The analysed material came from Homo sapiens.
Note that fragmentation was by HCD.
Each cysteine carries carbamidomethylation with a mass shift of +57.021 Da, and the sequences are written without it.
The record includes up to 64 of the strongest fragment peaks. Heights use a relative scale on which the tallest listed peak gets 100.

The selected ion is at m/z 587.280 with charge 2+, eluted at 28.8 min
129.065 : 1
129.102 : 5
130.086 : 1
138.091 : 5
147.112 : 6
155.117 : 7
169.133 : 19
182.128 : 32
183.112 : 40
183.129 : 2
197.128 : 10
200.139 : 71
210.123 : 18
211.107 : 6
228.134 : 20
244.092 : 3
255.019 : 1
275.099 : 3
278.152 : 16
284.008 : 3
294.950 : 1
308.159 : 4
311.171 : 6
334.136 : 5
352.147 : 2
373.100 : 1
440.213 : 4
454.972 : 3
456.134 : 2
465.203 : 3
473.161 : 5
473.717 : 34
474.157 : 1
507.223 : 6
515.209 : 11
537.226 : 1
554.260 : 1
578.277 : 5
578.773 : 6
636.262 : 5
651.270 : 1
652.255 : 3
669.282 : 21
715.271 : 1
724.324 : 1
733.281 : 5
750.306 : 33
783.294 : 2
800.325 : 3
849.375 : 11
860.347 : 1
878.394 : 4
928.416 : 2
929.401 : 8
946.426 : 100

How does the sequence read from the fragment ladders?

In neutral form, the 2+ precursor at m/z 587.280 has a mass of 1172.545 Da.

y series, C-terminal residue first, counted from water plus a proton (19.018):
y1 147.112: +128.094 = K
y2 278.152: +131.040 = M
y4 507.223: +229.071 = possibly D + N (order not shown)
y5 636.262: +129.039 = E
y6 750.306: +114.044 = N
y7 849.375: +99.069 = V
y8 946.426: +97.051 = P
Mass difference, last y ion to MH+: 227.13 = possibly A + R, or L/I + N, or Q + V (order not shown)

What the steps support is (227.13 Da)PVNE(229.071 Da)MK; they leave the rest open.

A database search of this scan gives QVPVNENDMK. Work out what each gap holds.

The gap of 227.13 is QV, calculated 227.127.
The gap of 229.071 is ND, calculated 229.070.
The whole peptide comes to 1172.550 Da, against 1172.545 measured.

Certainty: 0.99
Marked peaks: 129.102 y1-18; 130.086 y1-17; 147.112 y1; 169.133 int VP-28; 197.128 int VP; 200.139 a2; 210.123 b2-18; 211.107 b2-17; 228.134 b2; 244.092 int NE; 278.152 y2; 308.159 b3-17; 311.171 int PVN; 440.213 int PVNE; 465.203 y8-17^2+; 473.161 int NEND; 473.717 y8^2+; 507.223 y4; 578.277 parent-18^2+; 578.773 parent-17^2+; 636.262 y5; 669.282 int PVNEND; 733.281 y6-17; 750.306 y6; 849.375 y7; 878.394 b8-18; 928.416 y8-18; 929.401 y8-17; 946.426 y8